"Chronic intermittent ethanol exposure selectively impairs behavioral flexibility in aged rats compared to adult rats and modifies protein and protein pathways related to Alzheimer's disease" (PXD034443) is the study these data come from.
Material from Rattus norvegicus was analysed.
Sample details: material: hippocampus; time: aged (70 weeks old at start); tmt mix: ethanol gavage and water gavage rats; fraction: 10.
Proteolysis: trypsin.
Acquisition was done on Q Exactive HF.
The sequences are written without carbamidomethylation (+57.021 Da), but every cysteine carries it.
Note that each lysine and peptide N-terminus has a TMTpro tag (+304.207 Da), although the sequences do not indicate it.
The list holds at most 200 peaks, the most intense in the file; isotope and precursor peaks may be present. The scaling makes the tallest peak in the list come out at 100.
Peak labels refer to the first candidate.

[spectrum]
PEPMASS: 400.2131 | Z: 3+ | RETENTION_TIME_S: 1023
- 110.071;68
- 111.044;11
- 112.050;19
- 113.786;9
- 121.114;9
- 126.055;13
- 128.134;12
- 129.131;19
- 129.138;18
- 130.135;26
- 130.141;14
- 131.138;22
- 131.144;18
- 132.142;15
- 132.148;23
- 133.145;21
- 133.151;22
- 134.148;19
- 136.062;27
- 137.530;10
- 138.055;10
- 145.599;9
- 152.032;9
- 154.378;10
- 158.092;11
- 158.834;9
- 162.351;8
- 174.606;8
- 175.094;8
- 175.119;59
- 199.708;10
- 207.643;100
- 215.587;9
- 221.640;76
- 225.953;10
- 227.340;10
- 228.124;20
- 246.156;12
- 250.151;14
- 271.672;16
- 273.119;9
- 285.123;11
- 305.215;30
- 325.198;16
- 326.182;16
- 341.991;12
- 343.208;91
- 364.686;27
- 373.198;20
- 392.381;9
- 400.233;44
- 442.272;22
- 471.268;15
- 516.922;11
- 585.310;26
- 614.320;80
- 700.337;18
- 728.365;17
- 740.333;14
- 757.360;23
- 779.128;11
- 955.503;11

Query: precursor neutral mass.
Take the m/z, subtract 1.00728, multiply what remains by 3, and you get 1197.617 Da.

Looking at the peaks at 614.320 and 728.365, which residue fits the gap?
gap=114.045; residue=asparagine (N); residue mass=114.043

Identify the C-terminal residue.
R = arginine.

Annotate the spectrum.
175.119 y1 +R, 246.156 y2 +A, 343.208 y3 +P, 471.268 y4 +Q, 585.310 y5 +N, 700.337 y6 +N[Deamidated], 757.360 y7 +G, 442.272 b1 +H, 221.640 b1^2, 250.151 b2^2 +G, 614.320 b3 +N[Deamidated], 728.365 b4 +N, 364.686 b4^2, 158.092 y1-17, 325.198 y3-18, 326.182 y3-17, 740.333 y7-17, 110.071 immonium H, 305.215 whole tag, 128.134 tag reporter, 129.131 tag reporter, 129.138 tag reporter, 130.135 tag reporter, 130.141 tag reporter, 131.138 tag reporter, 131.144 tag reporter, 132.142 tag reporter, 132.148 tag reporter, 133.145 tag reporter, 133.151 tag reporter, 134.148 tag reporter

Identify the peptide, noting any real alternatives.
HGN[Deamidated]NQPAR
P(correct): 0.98
Other contenders: -

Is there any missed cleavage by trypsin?
Missed cleavages: none.